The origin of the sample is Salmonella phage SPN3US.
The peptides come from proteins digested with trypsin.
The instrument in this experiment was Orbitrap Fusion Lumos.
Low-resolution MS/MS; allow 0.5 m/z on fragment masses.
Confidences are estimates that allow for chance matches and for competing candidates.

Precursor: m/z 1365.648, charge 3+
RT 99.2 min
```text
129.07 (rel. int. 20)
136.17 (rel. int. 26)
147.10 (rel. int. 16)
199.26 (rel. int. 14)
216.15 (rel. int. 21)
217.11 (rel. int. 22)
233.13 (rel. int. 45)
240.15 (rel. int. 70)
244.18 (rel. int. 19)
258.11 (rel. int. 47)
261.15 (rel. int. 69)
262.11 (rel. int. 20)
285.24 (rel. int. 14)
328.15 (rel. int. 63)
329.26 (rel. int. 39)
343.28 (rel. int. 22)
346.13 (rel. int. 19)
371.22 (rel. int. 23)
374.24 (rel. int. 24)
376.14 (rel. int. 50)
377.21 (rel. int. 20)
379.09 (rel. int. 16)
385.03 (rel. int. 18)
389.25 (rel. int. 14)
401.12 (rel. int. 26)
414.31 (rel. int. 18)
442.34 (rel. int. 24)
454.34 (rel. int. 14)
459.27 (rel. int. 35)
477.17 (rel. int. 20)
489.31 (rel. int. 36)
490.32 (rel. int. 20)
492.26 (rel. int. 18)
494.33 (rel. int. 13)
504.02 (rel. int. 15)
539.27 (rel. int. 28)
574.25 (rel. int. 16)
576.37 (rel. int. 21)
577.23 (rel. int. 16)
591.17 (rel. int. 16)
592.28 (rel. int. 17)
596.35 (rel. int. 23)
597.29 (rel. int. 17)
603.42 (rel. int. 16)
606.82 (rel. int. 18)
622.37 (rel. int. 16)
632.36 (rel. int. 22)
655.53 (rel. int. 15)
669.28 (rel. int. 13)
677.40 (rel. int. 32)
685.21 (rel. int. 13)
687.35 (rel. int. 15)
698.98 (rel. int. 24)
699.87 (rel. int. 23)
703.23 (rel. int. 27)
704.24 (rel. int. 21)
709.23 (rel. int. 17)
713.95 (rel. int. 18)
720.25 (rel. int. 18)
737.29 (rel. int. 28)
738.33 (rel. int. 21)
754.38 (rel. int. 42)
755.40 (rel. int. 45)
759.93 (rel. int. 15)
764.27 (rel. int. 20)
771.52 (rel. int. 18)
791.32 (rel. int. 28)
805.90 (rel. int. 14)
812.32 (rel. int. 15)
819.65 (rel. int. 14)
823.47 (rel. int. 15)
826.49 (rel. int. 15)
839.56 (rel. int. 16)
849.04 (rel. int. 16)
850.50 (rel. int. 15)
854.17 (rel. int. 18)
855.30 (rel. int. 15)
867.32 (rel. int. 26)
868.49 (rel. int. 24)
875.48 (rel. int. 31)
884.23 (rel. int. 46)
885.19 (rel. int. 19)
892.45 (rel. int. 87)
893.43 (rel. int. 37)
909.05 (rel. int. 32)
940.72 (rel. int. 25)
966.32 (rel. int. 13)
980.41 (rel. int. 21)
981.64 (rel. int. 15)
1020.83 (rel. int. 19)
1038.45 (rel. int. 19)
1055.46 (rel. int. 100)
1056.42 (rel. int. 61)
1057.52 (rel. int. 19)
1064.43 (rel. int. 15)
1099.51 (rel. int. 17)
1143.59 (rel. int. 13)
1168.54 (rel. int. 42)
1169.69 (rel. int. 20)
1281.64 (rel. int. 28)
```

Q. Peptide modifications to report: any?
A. Yes. On the peptide: oxidation on M7.

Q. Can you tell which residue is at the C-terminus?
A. Residue: lysine (K).

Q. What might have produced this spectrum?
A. GSIIANM[Oxidation]LQEHDNPFTLYPYDTNYLIYTNTSDLNK (prob. 99%)

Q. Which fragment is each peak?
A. 129.07: y1-H2O, 136.17: imm(Y), 147.10: y1, 240.15: b3-H2O, 258.11: b3, 261.15: y2, 371.22: b4, 374.24: y3, 489.31: y4, 539.27: b6-NH3, 576.37: y5, 677.40: y6, 703.23: b7, 791.32: y7, 892.45: y8, 893.43: y8 iso1, 1038.45: y9-NH3, 1055.46: y9, 1056.42: y9 iso1, 1099.51: y18++, 1168.54: y10, 1169.69: y10 iso1, 1281.64: y11

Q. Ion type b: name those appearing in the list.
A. b3, b4 and b7.

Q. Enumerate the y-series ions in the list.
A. y1, y2, y3, y4, y5, y6, y7, y8, y9, y10, y11 and y18.

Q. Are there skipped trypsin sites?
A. It has none.